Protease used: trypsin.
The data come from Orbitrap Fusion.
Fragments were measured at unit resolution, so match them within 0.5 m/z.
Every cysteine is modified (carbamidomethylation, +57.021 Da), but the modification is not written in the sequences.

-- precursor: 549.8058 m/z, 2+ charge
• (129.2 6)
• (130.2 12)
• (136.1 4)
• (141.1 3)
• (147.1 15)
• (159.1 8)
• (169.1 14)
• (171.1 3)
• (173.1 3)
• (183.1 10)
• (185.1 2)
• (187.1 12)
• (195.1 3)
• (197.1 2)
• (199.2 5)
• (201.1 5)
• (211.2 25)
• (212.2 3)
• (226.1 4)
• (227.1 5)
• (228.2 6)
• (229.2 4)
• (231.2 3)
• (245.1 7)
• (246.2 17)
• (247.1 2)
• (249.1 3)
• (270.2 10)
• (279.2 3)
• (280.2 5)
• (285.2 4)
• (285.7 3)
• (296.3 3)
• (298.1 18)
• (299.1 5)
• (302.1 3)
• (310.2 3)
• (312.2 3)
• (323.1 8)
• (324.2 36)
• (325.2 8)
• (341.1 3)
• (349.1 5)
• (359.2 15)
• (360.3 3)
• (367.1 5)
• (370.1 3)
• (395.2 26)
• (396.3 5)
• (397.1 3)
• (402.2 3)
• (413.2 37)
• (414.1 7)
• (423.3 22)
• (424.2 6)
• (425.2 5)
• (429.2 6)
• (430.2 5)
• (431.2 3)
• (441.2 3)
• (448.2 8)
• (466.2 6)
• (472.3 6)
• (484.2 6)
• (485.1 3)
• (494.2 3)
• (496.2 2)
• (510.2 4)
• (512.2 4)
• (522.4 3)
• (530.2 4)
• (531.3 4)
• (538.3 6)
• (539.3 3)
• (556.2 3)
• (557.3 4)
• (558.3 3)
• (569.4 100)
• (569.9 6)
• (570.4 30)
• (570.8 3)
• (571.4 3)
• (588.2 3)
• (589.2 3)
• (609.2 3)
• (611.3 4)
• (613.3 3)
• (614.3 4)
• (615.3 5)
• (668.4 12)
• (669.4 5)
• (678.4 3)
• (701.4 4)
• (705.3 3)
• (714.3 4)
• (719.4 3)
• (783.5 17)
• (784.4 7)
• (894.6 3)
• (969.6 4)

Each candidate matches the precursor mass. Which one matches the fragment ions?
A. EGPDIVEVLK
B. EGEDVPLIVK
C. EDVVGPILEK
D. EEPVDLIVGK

B

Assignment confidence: 99%
Labelled peaks: y1-NH3 (130.2) | y1 (147.1) | a2 (159.1) | b2-H2O (169.1) | b2 (187.1) | y2-H2O (228.2) | y2 (246.2) | b3-H2O (298.1) | y3 (359.2) | y3 M+1 (360.3) | b4-H2O (413.2) | b4-H2O M+1 (414.1) | y4 (472.3) | b5-H2O (512.2) | b5 (530.2) | y5 (569.4) | b6-H2O (609.2) | y6 (668.4) | y6 M+1 (669.4) | y7 (783.5) | y7 M+1 (784.4) | y8-H2O (894.6) | y9 (969.6)